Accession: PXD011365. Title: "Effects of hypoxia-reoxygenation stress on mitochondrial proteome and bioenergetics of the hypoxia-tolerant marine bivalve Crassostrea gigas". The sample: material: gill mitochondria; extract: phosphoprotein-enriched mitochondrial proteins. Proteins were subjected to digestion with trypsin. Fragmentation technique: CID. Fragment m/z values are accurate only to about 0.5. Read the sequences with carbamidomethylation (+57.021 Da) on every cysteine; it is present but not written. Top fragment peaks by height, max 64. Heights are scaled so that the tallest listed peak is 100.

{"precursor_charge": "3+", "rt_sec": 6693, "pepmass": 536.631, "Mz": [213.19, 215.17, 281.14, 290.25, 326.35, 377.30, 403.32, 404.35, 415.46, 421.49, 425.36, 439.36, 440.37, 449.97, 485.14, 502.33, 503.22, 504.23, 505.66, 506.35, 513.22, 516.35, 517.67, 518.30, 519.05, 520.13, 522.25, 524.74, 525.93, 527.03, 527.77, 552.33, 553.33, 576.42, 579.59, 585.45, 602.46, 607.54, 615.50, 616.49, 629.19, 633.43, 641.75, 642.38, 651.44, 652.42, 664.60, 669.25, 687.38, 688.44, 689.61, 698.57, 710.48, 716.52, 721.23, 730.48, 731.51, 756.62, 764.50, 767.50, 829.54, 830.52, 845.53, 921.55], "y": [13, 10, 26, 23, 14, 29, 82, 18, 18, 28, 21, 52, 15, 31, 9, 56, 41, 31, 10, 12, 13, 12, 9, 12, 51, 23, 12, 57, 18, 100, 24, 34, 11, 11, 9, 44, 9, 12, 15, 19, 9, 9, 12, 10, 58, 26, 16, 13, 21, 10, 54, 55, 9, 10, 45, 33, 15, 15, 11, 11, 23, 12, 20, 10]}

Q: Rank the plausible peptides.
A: LVIIVGDGPGFYTTR
Reliability: very high, 99%
Other contenders: none close

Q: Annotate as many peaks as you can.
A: 213.19 = b2, 326.35 = b3, 377.30 = y3, 421.49 = y7^2+, 439.36 = b4, 440.37 = b4 isotope, 449.97 = y8^2+, 522.25 = y4-18, 585.45 = y11^2+, 616.49 = b12^2+, 641.75 = y12^2+, 687.38 = y5, 688.44 = y5 isotope, 698.57 = y13^2+, 710.48 = b7, 767.50 = b8, 921.55 = b10

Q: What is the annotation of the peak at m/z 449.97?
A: It is y8^2+ at m/z 449.97: the last 8 residues (GPGFYTTR), charge 2+.

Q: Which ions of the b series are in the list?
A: b2, b3, b4, b7, b8, b10 and b12.

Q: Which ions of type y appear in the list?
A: y3, y5, y7, y8, y11, y12 and y13.